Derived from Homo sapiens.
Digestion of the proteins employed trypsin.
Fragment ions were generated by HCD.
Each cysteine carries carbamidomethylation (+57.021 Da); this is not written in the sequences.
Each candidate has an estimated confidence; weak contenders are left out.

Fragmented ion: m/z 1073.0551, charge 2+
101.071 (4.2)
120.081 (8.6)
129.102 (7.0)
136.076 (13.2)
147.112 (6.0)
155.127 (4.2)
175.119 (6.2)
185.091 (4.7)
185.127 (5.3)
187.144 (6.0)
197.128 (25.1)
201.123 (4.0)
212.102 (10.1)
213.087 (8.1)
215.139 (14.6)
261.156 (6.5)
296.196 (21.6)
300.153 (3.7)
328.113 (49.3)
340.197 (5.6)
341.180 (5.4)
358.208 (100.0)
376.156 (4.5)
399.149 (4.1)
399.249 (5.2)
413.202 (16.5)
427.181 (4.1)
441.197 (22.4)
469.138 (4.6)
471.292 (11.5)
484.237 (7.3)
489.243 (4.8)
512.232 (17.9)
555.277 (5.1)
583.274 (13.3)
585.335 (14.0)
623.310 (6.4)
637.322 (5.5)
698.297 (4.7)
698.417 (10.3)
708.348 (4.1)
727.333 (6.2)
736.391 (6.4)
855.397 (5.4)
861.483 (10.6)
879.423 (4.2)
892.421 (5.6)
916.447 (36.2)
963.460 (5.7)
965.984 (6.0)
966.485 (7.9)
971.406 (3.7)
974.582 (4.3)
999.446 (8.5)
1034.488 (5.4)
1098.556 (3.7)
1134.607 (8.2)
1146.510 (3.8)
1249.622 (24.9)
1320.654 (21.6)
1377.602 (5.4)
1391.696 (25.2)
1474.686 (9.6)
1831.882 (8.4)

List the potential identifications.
{"LTVPDDIAAN[Deamidated]CIYLNIPNK": "99%"}

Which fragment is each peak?
129.10 -> y(1)-H2O+, 136.08 -> immonium Y, 147.11 -> y(1)+, 185.09 -> int PD-CO, 185.13 -> int IA, 187.14 -> a(2)+, 197.13 -> b(2)-H2O+, 201.12 -> int TV, 212.10 -> int PN, 213.09 -> int PD, 215.14 -> b(2)+, 261.16 -> y(2)+, 296.20 -> b(3)-H2O+, 300.15 -> int DIA, 328.11 -> int PDD, 340.20 -> y(3)-H2O+, 341.18 -> y(3)-NH3+, 358.21 -> y(3)+, 413.20 -> int TVPD, 427.18 -> int VPDD, 441.20 -> int PDDI, 471.29 -> y(4)+, 512.23 -> int PDDIA, 583.27 -> int PDDIAA, 585.34 -> y(5)+, 698.42 -> y(6)+, 736.39 -> b(7)-H2O+, 861.48 -> y(7)+, 916.45 -> y(16)++, 965.98 -> y(17)++, 966.49 -> y(17)++ isotope, 1249.62 -> y(10)+, 1320.65 -> y(11)+, 1391.70 -> y(12)+, 1831.88 -> y(16)+

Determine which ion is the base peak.
Ion: y(3)+. m/z: 358.208. Corresponds to the last 3 residues (PNK), charge 1+.